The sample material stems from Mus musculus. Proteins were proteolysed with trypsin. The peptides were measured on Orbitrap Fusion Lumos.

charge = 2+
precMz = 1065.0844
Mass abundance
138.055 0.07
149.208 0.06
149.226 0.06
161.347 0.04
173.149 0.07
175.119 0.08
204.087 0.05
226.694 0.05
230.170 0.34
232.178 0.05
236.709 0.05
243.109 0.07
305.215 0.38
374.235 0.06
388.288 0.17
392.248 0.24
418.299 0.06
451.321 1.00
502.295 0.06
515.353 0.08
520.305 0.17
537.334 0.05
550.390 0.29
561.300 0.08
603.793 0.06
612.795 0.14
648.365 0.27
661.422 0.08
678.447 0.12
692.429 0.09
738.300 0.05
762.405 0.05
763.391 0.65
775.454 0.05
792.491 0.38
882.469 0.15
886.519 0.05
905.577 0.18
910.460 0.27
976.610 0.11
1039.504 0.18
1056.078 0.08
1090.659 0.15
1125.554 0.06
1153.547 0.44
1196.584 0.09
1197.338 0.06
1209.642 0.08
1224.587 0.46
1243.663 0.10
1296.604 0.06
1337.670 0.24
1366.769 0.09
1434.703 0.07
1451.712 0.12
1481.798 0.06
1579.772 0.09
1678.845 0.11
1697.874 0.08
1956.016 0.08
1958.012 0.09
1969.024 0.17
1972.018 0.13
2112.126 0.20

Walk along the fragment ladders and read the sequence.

The precursor's neutral mass is 2128.154 Da, given m/z 1065.0844 and charge 2+.

y series, read from the C-terminus, beginning at water plus a proton (19.018):
y1 451.321: +432.303 = K(+304.21)
y2 550.390: +99.069 = V
y3 678.447: +128.057 = Q
y4 792.491: +114.044 = N
y5 905.577: +113.086 = L/I
y6 976.610: +71.033 = A
y7 1090.659: +114.049 = N
y9 1366.769: +276.110 = a gap that fits E + F (order open)
y10 1481.798: +115.029 = D
Last y ion to MH+: 647.36 = a stretch of undetermined residues

The b series goes from the N-terminus, and its starting value is a proton (1.007):
b1 392.248: +391.241 = S with the terminal +304.21
b2 520.305: +128.057 = Q
b3 648.365: +128.060 = Q
b4 763.391: +115.026 = D
b5 910.460: +147.069 = F
b6 1039.504: +129.044 = E
b7 1153.547: +114.043 = N
b8 1224.587: +71.040 = A
b9 1337.670: +113.083 = L/I
b10 1451.712: +114.042 = N
b11 1579.772: +128.060 = Q
b12 1678.845: +99.073 = V
What remains between the final b ion and the whole peptide (MH+, less water)? 432.31 = K(+304.21)

It matches [TMTpro]-SQQDFENALNQVK[TMTpro], which is 2128.141 Da by calculation. The steps do not tell L from I, so the letters chosen there are not shown by the ladders.

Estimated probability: 0.99
Explained peaks: y_1 451.321, b_4 763.391, b_8 1224.587, b_7 1153.547, y_4 792.491, whole tag 305.215, y_2 550.390, b_5 910.460, b_3 648.365, b_9 1337.670, b_1 392.248, b_6 1039.504, y_5 905.577, b_2 520.305, y_7 1090.659, a_5 882.469, y_3 678.447, b_10 1451.712, b_12 1678.845, y_6 976.610, a_8 1196.584, y_9 1366.769, b_11 1579.772, prec-18^2 1056.078, y_3-17 661.422, internal NQ 243.109, a_7 1125.554, y_10 1481.798, b_2-18 502.295